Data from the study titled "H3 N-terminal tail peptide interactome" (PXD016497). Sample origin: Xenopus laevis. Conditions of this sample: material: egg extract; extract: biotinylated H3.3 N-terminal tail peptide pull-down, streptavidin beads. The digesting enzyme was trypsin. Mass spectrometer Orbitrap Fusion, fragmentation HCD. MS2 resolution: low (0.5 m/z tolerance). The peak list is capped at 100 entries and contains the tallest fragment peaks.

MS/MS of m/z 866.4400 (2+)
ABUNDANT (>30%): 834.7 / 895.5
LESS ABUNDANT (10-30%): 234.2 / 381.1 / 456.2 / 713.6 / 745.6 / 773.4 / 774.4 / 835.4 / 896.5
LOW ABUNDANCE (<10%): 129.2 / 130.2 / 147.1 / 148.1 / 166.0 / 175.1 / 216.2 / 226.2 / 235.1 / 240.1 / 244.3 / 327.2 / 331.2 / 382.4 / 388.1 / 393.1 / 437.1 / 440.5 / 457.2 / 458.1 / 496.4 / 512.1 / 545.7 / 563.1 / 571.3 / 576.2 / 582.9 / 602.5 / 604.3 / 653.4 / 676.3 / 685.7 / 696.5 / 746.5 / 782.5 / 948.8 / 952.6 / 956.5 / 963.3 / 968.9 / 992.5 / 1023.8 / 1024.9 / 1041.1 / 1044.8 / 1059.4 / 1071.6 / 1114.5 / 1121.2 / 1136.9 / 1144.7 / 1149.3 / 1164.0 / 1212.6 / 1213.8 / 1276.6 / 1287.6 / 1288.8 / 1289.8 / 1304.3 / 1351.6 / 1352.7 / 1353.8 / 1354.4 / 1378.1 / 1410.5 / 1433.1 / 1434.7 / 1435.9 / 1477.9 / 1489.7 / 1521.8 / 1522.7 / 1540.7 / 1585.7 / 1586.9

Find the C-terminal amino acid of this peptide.
That is lysine (K).

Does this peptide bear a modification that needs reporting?
Yes, specifically oxidation on M12.

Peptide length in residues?
Length: 16 residues.

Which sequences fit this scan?
IEGRPGATLPPM(+15.99)DFSK, probability 0.99

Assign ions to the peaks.
147.1 = y(1), 234.2 = y(2), 381.1 = y(3), 1276.6 = y(12), 745.6 = y(14)^2, 456.2 = b(4), 782.5 = b(8), 895.5 = b(9), 992.5 = b(10), 1351.6 = b(13), 1585.7 = b(15), 129.2 = y(1)-H2O, 216.2 = y(2)-H2O, 1071.6 = b(11)-H2O, 653.4 = a(7), 896.5 = b(9) M+1, 1352.7 = b(13) M+1

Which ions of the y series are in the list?
y1, y2, y3, y12 and y14.